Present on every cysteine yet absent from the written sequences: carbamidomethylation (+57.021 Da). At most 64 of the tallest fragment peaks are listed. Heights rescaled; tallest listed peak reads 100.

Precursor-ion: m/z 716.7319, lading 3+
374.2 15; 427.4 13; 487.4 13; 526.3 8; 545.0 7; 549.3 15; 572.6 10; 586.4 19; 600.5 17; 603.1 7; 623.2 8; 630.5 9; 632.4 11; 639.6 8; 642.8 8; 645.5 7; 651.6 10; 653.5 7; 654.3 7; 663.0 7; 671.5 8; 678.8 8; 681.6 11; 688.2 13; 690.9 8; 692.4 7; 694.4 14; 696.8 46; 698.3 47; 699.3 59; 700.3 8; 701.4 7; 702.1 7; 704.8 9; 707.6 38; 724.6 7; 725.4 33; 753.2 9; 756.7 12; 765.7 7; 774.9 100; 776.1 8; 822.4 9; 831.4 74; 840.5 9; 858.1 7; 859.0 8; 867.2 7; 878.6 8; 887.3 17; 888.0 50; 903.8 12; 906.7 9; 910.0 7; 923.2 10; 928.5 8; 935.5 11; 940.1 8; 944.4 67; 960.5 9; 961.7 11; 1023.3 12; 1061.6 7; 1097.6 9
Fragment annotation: 427.4 [y(3)] | 1097.6 [y(9)] | 549.3 [y(9)++] | 632.4 [y(10)++] | 696.8 [y(11)++] | 725.4 [y(12)++] | 774.9 [y(13)++] | 831.4 [y(14)++] | 888.0 [y(15)++] | 944.4 [y(16)++] | 374.2 [b(3)] | 487.4 [b(4)] | 600.5 [b(5)] | 699.3 [b(6)] | 756.7 [b(7)] | 526.3 [b(9)++] | 639.6 [b(11)++] | 681.6 [b(6)-H2O] | 671.5 [a(6)] | 700.3 [b(6) iso1]
Proposed peptide: LFILLVGER(+10.01)PEEVTDLER(+10.01)
Match confidence: confident
Molecular formula: C84[13C]12H158N16[15N]8O30
Intensity explained: 56%
Backbone bonds with an ion: 10 of 17
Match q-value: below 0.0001
From protein: Transcription termination factor Rho (rho, A0A0H3KHZ8)
Protein positions: 212-229
Species: Staphylococcus aureus
Measured neutral mass: 2147.174 Da
Order taken from the database: L1-F2, P10-E11, E12-D15, L16-R18

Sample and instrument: The sample was obtained from Staphylococcus aureus subsp. aureus str. Newman. The peptides come from proteins digested with trypsin. The method of fragmentation was CID. Fragment masses are of low resolution, good to about 0.5 m/z.